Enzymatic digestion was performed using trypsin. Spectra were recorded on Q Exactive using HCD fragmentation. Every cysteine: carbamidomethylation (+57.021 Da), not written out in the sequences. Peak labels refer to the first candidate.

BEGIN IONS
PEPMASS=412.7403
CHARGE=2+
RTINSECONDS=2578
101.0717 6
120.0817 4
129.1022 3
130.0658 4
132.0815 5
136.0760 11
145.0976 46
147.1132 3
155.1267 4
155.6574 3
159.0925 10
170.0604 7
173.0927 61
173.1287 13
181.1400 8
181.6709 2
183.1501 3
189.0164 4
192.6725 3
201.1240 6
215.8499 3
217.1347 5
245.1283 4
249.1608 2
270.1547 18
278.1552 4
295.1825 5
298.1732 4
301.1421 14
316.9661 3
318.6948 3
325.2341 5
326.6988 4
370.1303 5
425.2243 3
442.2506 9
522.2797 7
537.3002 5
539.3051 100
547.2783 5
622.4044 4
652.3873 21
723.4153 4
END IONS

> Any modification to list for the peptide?
Yes, this peptide has a heavy SILAC label on R7.

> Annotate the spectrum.
181.1400 -> y1, 295.1825 -> y2, 442.2506 -> y3, 539.3051 -> y4, 270.1547 -> y4²⁺, 652.3873 -> y5, 326.6988 -> y5²⁺, 723.4153 -> y6, 173.0927 -> b2, 278.1552 -> y2-NH3, 425.2243 -> y3-NH3, 522.2797 -> y4-NH3, 145.0976 -> a2, 217.1347 -> internal PF-CO, 245.1283 -> internal PF, 120.0817 -> Imm-F

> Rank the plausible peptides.
TALPFNR[Label:13C(6)] 99%

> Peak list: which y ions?
y1, y2, y3, y4, y5 and y6.